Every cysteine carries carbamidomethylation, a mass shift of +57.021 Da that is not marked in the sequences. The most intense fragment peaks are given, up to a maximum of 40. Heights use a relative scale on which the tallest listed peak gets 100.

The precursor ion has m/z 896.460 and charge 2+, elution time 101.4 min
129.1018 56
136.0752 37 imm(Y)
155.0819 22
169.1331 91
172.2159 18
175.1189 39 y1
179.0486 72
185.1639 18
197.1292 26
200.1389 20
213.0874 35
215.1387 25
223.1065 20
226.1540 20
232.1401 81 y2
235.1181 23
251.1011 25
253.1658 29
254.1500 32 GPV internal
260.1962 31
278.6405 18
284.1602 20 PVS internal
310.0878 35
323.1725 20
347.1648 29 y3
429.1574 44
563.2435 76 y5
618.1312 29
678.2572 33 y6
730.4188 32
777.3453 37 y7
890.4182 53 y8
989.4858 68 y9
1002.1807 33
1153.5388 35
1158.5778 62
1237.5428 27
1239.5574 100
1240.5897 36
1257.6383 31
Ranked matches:
#1 VSLGPVSYVLVDSEDGR (99%)
PTMs: none; Molecular formula: C78H126N20O28; Calculated monoisotopic mass: 1790.9050 Da; Matched intensity: 33%; Backbone bonds with an ion: 8 of 16; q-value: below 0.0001; Protein's organism: Homo sapiens; Neutral mass: 1790.905 Da; Order not fixed by the main ion series: V1-Y8, S13-E14

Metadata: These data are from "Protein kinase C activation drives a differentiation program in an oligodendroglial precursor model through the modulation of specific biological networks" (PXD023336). The sample was taken from Homo sapiens. The sample was digested using trypsin. Measured on Q Exactive (HCD).